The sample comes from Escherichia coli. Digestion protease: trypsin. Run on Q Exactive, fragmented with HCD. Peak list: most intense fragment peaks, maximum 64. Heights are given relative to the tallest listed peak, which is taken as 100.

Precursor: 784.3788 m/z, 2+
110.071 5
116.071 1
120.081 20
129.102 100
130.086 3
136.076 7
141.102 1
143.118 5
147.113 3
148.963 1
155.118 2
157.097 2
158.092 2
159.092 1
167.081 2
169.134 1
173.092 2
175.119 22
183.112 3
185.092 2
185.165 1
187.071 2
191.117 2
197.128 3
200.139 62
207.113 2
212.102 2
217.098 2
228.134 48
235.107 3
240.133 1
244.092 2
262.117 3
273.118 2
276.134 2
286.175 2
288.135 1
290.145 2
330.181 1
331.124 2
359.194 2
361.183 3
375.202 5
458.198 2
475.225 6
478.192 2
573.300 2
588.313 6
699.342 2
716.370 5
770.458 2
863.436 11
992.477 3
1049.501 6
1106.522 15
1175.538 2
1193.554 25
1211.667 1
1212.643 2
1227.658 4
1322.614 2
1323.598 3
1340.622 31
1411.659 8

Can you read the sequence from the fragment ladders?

The neutral mass is 1566.743 Da for the 2+ precursor at m/z 784.3788.

With water plus a proton (19.018) as the starting point, the y ladder from the C-terminus reads:
y1 175.119: +156.101 = R
y2 290.145: +115.026 = D
y3 361.183: +71.038 = A
y4 475.225: +114.042 = N
y5 588.313: +113.088 = L/I
y6 716.370: +128.057 = Q
y7 863.436: +147.066 = F
y8 992.477: +129.041 = E
y9 1049.501: +57.024 = G
y10 1106.522: +57.021 = G
y11 1193.554: +87.032 = S
y12 1340.622: +147.068 = F
y13 1411.659: +71.037 = A
From: last y ion; to: whole peptide (MH+); difference: 156.09 = V with the terminal +57.02

b ladder from the N-terminus, baseline proton = 1.007:
b1 157.097: +156.090 = V with the terminal +57.02
b2 228.134: +71.037 = A
b3 375.202: +147.068 = F

The matched peptide is [Carbamidomethyl]-VAFSGGEFQLNADR, calculated mass 1566.743 Da. The mass differences alone cannot distinguish L from I.

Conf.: 85%
Marked peaks: 175.119: y1, 290.145: y2, 361.183: y3, 475.225: y4, 588.313: y5, 716.370: y6, 863.436: y7, 992.477: y8, 1049.501: y9, 1106.522: y10, 1193.554: y11, 1340.622: y12, 1411.659: y13, 157.097: b1, 228.134: b2, 375.202: b3, 158.092: y1-NH3, 273.118: y2-NH3, 458.198: y4-NH3, 699.342: y6-NH3, 1175.538: y11-H2O, 1322.614: y12-H2O, 1323.598: y12-NH3, 129.102: a1, 200.139: a2, 187.071: int. GE, 207.113: int. FS-CO, 217.098: int. FS-H2O, 235.107: int. FS, 244.092: int. GGE, 276.134: int. FQ, 331.124: int. SGGE, 120.081: immonium F